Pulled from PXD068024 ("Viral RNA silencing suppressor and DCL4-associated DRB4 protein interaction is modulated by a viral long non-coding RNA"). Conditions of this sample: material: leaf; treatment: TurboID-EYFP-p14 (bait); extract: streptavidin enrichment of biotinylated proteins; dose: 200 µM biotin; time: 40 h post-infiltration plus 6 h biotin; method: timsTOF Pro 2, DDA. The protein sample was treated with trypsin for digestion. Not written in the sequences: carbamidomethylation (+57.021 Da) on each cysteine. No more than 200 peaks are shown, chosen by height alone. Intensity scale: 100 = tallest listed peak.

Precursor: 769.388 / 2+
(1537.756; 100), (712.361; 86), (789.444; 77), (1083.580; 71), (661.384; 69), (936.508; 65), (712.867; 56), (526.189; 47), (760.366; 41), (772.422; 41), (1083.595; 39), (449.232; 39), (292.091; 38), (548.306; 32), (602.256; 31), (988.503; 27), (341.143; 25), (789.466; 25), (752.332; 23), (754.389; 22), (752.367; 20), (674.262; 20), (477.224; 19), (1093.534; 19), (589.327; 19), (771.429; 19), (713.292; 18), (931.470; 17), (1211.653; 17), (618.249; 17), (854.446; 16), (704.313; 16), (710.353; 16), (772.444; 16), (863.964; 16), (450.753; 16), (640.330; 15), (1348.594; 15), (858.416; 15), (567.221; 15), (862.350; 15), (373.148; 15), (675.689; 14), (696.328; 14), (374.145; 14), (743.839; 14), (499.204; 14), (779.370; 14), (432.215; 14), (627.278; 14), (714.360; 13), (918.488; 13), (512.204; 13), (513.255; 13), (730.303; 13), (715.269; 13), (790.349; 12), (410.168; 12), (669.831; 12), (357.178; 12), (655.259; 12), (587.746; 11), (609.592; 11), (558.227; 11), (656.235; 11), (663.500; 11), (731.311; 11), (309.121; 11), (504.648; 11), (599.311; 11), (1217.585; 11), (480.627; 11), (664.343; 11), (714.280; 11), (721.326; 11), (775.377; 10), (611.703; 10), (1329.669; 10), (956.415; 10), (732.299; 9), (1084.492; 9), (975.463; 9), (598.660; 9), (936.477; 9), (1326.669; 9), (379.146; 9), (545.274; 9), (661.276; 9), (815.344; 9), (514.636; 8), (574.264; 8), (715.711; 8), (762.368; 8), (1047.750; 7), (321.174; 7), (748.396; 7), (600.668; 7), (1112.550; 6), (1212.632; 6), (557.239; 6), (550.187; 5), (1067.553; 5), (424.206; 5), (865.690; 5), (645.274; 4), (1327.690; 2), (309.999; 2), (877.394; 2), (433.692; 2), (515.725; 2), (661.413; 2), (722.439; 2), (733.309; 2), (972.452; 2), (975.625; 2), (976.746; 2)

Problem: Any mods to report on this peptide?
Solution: No, none to report.

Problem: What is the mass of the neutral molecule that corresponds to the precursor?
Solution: 1536.761 Da, i.e. (m/z − 1.00728) × 2.

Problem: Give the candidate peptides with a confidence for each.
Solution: NPDQFFQLVQSSK
How sure: 99%
Alternatives: none found

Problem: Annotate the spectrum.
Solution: 309.121 [b3-18], 321.174 [y3], 341.143 [int. PDQ], 432.215 [y4-17], 449.232 [y4], 548.306 [y5], 574.264 [a5], 602.256 [b5], 661.384 [y6], 712.361 [y12(2+)], 712.867 [y12(2+) isotope], 732.299 [b6-17], 733.309 [b6-17 isotope], 760.366 [parent-18(2+)], 771.429 [y7-18], 772.422 [y7-17], 789.444 [y7], 877.394 [b7], 918.488 [y8-18], 936.508 [y8], 972.452 [b8-18], 1083.580 [y9], 1211.653 [y10], 1217.585 [b10], 1326.669 [y11], 1537.756 [parent]

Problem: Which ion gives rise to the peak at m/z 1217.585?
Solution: Peak m/z 1217.585 -> b10: the first 10 residues (NPDQFFQLVQ), charge 1+.